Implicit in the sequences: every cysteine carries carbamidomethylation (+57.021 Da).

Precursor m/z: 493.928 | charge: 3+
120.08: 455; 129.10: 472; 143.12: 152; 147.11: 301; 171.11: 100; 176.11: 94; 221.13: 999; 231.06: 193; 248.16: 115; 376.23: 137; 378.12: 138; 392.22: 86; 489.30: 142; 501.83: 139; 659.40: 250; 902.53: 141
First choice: TFDDVDKGILGATK, 90%
Modifications: none | Molecular formula: C65H106N16O23 | Matched intensity: 92% | Cleavages seen: 6 of 13 | Source protein: Putative endo-beta-N-acetylglucosaminidase (lytB, P59205) | Protein positions: 595-608 | Species: Streptococcus pneumoniae | Precursor neutral mass: 1478.762 Da | Order taken from the database: T1-V5, D6-K7, G8-I9, G11-A12
Annotation:
120.08,F immonium
129.10,y1-H2O
143.12,int GI-CO
147.11,y1
171.11,int GI
221.13,a2
231.06,int DD
248.16,y2
376.23,y4
378.12,int FDD
489.30,y5
659.40,y7
902.53,y9

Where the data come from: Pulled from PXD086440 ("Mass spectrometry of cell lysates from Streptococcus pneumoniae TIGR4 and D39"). Species in the dataset: Streptococcus pneumoniae TIGR4 and Streptococcus pneumoniae D39. Conditions of this sample: strain: TIGR4; genotype: wild type; material: cell lysate; extract: size-exclusion fractions 4-5, >10 kDa, SDS-PAGE band. Proteins were proteolysed with trypsin. Measurements were performed with Q Exactive HF as the instrument.